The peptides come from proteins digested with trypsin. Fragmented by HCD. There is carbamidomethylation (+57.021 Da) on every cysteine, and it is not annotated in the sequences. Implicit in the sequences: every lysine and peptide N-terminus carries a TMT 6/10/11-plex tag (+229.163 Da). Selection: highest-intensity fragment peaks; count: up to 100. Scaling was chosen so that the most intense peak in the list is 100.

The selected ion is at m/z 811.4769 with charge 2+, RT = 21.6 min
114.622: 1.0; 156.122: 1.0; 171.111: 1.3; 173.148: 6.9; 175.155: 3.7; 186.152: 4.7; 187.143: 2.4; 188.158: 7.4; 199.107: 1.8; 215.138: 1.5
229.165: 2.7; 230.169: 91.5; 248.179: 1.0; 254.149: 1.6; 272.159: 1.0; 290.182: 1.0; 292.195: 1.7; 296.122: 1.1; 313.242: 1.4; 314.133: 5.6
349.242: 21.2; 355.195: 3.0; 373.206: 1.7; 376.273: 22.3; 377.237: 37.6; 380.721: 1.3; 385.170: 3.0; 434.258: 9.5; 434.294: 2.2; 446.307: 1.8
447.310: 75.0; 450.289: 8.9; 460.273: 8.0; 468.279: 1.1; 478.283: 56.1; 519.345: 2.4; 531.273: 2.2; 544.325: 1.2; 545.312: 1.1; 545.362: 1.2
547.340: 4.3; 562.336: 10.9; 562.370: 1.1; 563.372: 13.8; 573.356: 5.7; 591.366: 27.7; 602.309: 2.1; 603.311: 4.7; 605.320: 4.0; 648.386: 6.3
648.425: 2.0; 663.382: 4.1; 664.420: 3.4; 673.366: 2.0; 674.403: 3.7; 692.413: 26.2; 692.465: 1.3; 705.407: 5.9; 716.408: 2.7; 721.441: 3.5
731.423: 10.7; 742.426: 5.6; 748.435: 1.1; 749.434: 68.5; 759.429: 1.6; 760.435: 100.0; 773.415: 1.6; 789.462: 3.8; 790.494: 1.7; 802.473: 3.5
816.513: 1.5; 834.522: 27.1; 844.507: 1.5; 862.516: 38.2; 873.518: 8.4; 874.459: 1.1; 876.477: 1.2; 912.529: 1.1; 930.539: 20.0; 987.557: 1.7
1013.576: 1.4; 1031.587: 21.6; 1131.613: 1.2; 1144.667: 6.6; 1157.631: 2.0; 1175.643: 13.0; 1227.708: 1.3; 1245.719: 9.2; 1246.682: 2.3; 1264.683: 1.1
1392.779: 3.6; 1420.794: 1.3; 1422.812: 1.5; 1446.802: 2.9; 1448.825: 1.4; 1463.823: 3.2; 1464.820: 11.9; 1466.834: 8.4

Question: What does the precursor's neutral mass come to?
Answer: 1620.939 Da. Working: subtract the proton mass 1.00728 from the m/z, then multiply by 2.

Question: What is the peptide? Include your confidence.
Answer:
1. FTITGLPTDAK (0.99)

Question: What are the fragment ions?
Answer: 171.111 -> int(GL); 187.143 -> int(TI-CO); 199.107 -> int(PT); 215.138 -> int(TI); 230.169 -> intact tag; 254.149 -> int(ITG-H2O); 272.159 -> int(ITG); 296.122 -> int(PTD-H2O); 314.133 -> int(PTD); 349.242 -> a1; 373.206 -> int(TITG); 376.273 -> y1; 377.237 -> b1; 380.721 -> y5++; 385.170 -> int(PTDA); 447.310 -> y2; 450.289 -> a2; 460.273 -> b2-H2O; 478.283 -> b2; 544.325 -> y3-H2O; 545.312 -> y3-NH3; 562.336 -> y3; 563.372 -> a3; 573.356 -> b3-H2O; 591.366 -> b3; 663.382 -> y4; 664.420 -> a4; 674.403 -> b4-H2O; 692.413 -> b4; 721.441 -> a5; 731.423 -> b5-H2O; 742.426 -> y5-H2O; 749.434 -> b5; 760.435 -> y5; 802.473 -> prec-H2O++; 834.522 -> a6; 844.507 -> b6-H2O; 862.516 -> b6; 873.518 -> y6; 912.529 -> y7-H2O; 930.539 -> y7; 1013.576 -> y8-H2O; 1031.587 -> y8; 1144.667 -> y9; 1157.631 -> b9-H2O; 1175.643 -> b9; 1227.708 -> y10-H2O; 1245.719 -> y10; 1246.682 -> b10